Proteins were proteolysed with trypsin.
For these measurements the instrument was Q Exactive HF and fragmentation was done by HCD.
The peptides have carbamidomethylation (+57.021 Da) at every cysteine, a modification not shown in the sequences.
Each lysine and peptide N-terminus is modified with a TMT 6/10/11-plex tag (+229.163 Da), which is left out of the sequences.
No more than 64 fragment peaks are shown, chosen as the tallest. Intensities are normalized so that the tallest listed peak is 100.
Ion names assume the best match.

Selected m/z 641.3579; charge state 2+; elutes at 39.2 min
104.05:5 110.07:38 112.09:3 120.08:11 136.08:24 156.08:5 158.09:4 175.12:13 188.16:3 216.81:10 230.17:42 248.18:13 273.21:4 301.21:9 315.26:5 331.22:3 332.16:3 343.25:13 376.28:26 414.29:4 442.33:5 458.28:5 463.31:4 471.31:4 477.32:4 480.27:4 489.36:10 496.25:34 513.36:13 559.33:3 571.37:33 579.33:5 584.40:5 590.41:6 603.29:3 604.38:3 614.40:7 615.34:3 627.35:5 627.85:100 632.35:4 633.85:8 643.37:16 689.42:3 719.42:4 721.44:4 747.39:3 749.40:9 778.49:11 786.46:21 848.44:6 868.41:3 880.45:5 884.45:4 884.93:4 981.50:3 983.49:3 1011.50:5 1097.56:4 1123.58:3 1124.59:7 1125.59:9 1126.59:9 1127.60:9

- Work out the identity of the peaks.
  175.12 y1, 496.25 y4, 868.41 y8, 981.50 y9, 301.21 b1, 414.29 b2, 471.31 b3, 584.40 b4, 786.46 b6, 158.09 y1-NH3, 332.16 y3-NH3, 273.21 a1, 632.35 precursor-H2O++, 112.09 Imm-R-NH3, 120.08 Imm-F, 230.17 cleaved tag

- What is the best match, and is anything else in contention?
  ALGLSN[Deamidated]FSSR (99%)

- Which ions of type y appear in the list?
  y1, y4, y8 and y9.

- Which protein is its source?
  Aldo-keto reductase family 1 member A1 (Akr1a1, P51635), residues 158 to 167.

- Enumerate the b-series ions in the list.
  b1, b2, b3, b4 and b6.

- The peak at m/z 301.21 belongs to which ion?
  The ion b1 accounts for m/z 301.21: the first residue (A), charge 1+.